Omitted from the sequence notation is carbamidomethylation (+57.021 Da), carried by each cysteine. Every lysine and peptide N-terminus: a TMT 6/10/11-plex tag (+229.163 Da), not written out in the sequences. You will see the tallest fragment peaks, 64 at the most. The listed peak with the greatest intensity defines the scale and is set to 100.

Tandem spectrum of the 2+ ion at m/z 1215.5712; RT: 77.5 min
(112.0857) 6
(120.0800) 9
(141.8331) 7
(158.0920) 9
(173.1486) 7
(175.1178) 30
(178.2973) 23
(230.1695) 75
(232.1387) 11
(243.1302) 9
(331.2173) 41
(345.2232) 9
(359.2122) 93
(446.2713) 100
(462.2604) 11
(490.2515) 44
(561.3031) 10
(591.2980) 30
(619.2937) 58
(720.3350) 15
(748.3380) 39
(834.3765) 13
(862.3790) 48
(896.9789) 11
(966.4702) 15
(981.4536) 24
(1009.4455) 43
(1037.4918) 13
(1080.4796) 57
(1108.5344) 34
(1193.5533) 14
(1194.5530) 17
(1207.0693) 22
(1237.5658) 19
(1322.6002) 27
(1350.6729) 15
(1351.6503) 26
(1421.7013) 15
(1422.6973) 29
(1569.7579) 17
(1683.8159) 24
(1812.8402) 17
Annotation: R-NH3 immonium at 112.0857, F immonium at 120.0800, y1-NH3 at 158.0920, y1 at 175.1178, intact tag at 230.1695, y2 at 232.1387, a1 at 331.2173, y3 at 345.2232, b1 at 359.2122, y4 at 446.2713, a2 at 462.2604, b2 at 490.2515, y5 at 561.3031, a3 at 591.2980, b3 at 619.2937, b4 at 748.3380, b5 at 862.3790, y8 at 966.4702, a6 at 981.4536, b6 at 1009.4455, y9 at 1037.4918, b7 at 1080.4796, y10 at 1108.5344, b8 at 1193.5533, b8 isotope at 1194.5530, precursor-NH3 2+ at 1207.0693, y11 at 1237.5658, b9 at 1322.6002, y12 at 1350.6729, y13 at 1421.7013
Assignment: EMEENFALEAANYQDTIGR
Probability: 99%
Competing matches: none
PTMs: only the fixed ones; Formula: C101[13C]4H161N26[15N]O37S; Monoisotopic mass: 2429.1372 Da; Precursor mass error: -3.8 ppm; Matched intensity: 83%; Bond coverage: 16 of 18; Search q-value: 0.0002; Protein match: Vimentin (Vim, P20152); Position in protein: 346-364; Precursor neutral mass: 2429.128 Da; Order not fixed by the main ion series: N12-Q14

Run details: Species in the dataset: Homo sapiens and Mus musculus. Conditions of this sample: method: TMT isobaric labelling, high pH reversed-phase fractionation, nanoLC-MS/MS DDA; fraction: fraction 7. Proteins were subjected to digestion with trypsin. Which fragmentation method? HCD.